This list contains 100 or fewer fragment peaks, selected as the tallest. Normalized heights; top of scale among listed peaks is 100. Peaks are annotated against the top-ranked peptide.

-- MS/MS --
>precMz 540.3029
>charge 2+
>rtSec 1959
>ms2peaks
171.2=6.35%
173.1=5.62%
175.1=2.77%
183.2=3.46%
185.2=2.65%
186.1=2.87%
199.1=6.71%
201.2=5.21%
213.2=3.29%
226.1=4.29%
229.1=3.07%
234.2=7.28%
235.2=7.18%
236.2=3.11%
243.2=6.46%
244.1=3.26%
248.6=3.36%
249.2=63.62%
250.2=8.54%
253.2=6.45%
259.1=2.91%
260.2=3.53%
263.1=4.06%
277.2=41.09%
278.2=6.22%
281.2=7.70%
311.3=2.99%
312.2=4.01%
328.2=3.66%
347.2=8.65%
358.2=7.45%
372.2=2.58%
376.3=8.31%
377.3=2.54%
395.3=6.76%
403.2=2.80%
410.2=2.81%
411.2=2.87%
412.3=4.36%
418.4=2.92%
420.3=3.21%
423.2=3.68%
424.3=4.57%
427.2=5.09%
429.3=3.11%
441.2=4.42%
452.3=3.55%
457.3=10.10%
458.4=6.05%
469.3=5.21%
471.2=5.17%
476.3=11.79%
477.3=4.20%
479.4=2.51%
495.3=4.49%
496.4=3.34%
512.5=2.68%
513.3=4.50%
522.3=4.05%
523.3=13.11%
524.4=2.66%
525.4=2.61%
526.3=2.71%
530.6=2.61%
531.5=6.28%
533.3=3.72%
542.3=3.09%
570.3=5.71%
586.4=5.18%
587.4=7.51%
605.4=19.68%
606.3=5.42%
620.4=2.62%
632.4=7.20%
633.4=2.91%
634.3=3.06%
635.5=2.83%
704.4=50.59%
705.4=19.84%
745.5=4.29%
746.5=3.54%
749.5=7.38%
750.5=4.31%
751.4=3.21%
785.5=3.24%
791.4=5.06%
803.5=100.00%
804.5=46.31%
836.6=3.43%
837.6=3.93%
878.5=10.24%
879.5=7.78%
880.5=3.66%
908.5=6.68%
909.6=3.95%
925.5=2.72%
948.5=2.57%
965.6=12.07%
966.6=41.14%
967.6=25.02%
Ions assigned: 234.2 -> y2 +SK, 347.2 -> y3 +L, 476.3 -> y4 +E, 605.4 -> y5 +E, 704.4 -> y6 +V, 803.5 -> y7 +V, 966.6 -> y8 +Y, 277.2 -> b2 +IY, 376.3 -> b3 +V, 785.5 -> y7-H2O, 948.5 -> y8-H2O, 259.1 -> b2-H2O, 457.3 -> b4-H2O, 586.4 -> b5-H2O, 249.2 -> a2, 377.3 -> b3 iso1, 477.3 -> y4 iso1, 606.3 -> y5 iso1, 705.4 -> y6 iso1, 804.5 -> y7 iso1, 967.6 -> y8 iso1
Ranking:
1) IYVVEELSK, probability 0.99
Modified residues: none
Formula: C50H82N10O16
Calculated mass: 1078.5910 Da
Intensity explained: 57%
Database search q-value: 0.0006
Observed mass: 1078.591 Da

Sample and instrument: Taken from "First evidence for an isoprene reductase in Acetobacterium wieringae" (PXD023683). Sample details: organism: enrichment culture (Acetobacterium wieringae and Comamonas sp.); material: cells; medium: H2/bicarbonate minimal medium; treatment: no isoprene; time: 10 days. The digest was prepared with trypsin. Fragmentation was carried out by HCD, with Orbitrap Fusion Lumos as the instrument. Fragments were measured at unit resolution, so match them within 0.5 m/z.